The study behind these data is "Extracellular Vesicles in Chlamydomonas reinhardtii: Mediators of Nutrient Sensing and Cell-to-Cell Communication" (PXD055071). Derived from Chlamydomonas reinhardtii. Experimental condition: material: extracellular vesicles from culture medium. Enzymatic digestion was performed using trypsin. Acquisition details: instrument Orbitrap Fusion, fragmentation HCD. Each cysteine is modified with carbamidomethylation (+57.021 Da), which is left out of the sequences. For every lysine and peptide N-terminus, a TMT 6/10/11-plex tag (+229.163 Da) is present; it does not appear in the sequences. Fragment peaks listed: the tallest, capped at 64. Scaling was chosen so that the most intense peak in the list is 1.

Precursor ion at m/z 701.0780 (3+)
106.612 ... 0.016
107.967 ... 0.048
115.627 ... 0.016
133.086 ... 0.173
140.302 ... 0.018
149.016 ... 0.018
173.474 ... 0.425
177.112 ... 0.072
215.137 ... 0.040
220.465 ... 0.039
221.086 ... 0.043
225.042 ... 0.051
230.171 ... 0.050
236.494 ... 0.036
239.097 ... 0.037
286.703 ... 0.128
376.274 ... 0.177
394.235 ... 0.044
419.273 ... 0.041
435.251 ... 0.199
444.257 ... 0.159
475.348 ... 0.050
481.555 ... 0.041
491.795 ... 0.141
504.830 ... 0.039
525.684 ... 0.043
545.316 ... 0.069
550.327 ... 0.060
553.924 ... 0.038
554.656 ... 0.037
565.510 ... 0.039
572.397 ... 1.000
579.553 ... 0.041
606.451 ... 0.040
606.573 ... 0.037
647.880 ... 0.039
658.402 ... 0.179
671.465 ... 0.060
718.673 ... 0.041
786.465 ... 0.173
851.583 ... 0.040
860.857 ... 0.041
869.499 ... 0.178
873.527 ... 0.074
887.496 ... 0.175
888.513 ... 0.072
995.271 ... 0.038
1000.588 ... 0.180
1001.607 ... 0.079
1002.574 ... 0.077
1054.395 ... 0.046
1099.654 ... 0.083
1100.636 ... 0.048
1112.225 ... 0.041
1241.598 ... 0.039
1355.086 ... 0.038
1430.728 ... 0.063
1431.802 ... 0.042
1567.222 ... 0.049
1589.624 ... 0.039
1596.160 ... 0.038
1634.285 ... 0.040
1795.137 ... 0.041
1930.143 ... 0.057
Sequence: DSLLQTLVESDVPVK (99%)
Theoretical neutral mass: 2100.2084 Da; Error: +1.8 ppm; Share of listed intensity explained: 47%; Bonds covered: 11 of 14; Protein match: Ion transport domain-containing protein (CHLRE_10g434600v5, A0A2K3DA34); Position in protein: 1359-1373; Taxon: Chlamydomonas reinhardtii
Annotated peaks: {"230.171": "intact tag", "286.703": "y3++", "376.274": "y1", "475.348": "y2", "545.316": "b3", "572.397": "y3", "658.402": "b4", "671.465": "y4", "786.465": "b5", "869.499": "b6-H2O", "873.527": "y6", "887.496": "b6", "1000.588": "b7", "1002.574": "y7", "1099.654": "b8"}